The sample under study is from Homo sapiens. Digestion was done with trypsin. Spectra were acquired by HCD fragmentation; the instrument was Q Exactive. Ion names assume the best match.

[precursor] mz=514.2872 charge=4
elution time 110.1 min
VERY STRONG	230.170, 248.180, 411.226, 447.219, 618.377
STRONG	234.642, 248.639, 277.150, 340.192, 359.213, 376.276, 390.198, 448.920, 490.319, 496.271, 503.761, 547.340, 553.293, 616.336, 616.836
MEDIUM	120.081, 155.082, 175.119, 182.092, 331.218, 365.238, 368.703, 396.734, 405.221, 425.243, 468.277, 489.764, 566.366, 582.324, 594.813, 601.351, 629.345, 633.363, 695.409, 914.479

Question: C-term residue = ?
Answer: Lysine, K.

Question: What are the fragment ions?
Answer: {"155.08": "internal GP", "230.17": "cleaved tag", "248.64": "b2²⁺", "277.15": "b3²⁺", "331.22": "a1", "359.21": "b1", "376.28": "y1", "390.20": "b5²⁺", "447.22": "b6²⁺", "468.28": "a2", "490.32": "y2", "496.27": "b2", "503.76": "b7²⁺", "547.34": "y3", "553.29": "b3", "601.35": "y4-NH3", "618.38": "y4"}

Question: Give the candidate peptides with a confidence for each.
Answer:
1) [+229.1629]-EHGPENIVM[+15.9949]AIAGNK[+229.1629] [fairly confident, 90%]

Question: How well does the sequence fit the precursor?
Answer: The expected m/z is 514.2831, making the error +8.0 ppm.

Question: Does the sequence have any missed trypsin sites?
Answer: Missed sites: 0.